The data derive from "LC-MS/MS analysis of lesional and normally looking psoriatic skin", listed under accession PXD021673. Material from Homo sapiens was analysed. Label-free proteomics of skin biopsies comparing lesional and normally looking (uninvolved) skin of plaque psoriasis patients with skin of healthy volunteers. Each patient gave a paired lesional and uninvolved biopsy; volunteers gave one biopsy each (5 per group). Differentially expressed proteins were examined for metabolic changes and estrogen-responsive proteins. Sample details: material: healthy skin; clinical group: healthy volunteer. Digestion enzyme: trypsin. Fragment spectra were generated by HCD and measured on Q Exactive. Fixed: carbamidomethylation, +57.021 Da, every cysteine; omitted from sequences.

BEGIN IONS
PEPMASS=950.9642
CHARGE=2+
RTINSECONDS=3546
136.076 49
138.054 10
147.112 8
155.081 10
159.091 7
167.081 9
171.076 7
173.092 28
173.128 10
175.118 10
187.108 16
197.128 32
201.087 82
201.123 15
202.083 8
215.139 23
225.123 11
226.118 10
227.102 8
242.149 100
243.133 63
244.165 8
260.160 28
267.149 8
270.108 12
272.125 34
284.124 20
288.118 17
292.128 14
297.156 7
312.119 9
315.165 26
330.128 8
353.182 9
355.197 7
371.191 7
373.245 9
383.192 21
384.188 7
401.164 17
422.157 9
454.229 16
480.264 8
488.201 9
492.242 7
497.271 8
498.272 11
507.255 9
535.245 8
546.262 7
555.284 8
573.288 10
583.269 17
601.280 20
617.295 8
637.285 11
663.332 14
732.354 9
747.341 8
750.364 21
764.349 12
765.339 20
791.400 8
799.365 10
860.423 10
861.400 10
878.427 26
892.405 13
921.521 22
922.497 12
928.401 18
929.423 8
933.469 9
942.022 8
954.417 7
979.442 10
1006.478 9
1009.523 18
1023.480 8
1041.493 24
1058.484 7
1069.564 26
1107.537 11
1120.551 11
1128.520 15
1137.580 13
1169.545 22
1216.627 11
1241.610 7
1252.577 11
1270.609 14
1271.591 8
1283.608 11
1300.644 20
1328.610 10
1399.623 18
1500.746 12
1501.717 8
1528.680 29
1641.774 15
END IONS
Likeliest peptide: AEAESLYQSKYEELQI, probability 0.99
Monoisotopic mass: 1899.9102 Da; Precursor mass error: +1.9 ppm; Matched intensity: 50%; From protein: Keratin, type II cytoskeletal 1 (KRT1, P04264); Residues: 367-382; Protein's organism: Homo sapiens
Labelled peaks: 136.076 imm. Y | 173.092 a2 | 201.087 b2 | 242.149 y2-H2O | 243.133 y2-NH3 | 260.160 y2 | 270.108 internal AES-H2O | 272.125 b3 | 288.118 internal AES | 312.119 internal EAE-H2O | 330.128 internal EAE | 353.182 internal ELQ-H2O | 371.191 internal ELQ | 373.245 y3 | 401.164 b4 | 422.157 internal YEE | 488.201 b5 | 507.255 internal YQSK | 573.288 a6 | 583.269 b6-H2O | 601.280 b6 | 764.349 b7 | 892.405 b8 | 922.497 y7 | 979.442 b9 | 1009.523 y8 | 1107.537 b10 | 1120.551 y9-NH3 | 1137.580 y9 | 1252.577 b11-H2O | 1270.609 b11 | 1283.608 y10-NH3 | 1300.644 y10 | 1399.623 b12 | 1500.746 y12 | 1528.680 b13 | 1641.774 b14